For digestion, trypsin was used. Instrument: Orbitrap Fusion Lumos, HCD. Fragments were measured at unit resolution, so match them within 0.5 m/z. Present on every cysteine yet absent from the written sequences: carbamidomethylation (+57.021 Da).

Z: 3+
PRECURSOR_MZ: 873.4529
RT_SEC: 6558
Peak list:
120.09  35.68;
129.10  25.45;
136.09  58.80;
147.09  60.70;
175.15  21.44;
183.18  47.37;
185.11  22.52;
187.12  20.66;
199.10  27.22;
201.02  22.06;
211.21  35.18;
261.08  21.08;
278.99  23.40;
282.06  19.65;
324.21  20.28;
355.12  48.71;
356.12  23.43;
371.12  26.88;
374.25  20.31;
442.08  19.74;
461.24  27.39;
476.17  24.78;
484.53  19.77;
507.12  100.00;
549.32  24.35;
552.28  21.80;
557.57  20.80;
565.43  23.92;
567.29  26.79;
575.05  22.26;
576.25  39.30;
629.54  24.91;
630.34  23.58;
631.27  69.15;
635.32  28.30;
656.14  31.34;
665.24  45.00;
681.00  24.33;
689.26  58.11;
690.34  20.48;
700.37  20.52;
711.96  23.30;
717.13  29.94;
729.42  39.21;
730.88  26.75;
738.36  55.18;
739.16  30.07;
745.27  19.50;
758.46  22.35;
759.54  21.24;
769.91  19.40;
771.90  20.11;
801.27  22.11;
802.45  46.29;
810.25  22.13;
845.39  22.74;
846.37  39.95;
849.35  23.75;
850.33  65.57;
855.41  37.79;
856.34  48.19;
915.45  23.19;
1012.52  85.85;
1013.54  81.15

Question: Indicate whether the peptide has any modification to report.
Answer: The answer is no.

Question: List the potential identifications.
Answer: GAQLHQSQYYDTTLPLLLDSVQK [almost certain, 99%]

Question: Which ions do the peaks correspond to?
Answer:
y1: 147.09
y3: 374.25
y4: 461.24
y5: 576.25
y6: 689.26
y7: 802.45
y8: 915.45
y9: 1012.52
b6: 635.32
b8: 850.33
b13-H2O++: 738.36
b2 or y1-H2O: 129.10
imm. Y: 136.09
y6 M+1: 690.34

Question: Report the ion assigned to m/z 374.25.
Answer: At m/z 374.25 the ion is y3, which denotes the last 3 residues (VQK), charge 1+.

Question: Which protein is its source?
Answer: Tyrosine-protein kinase Fer (Fer, P70451), residues 191 to 213.

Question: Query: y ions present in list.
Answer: y1, y3, y4, y5, y6, y7, y8 and y9.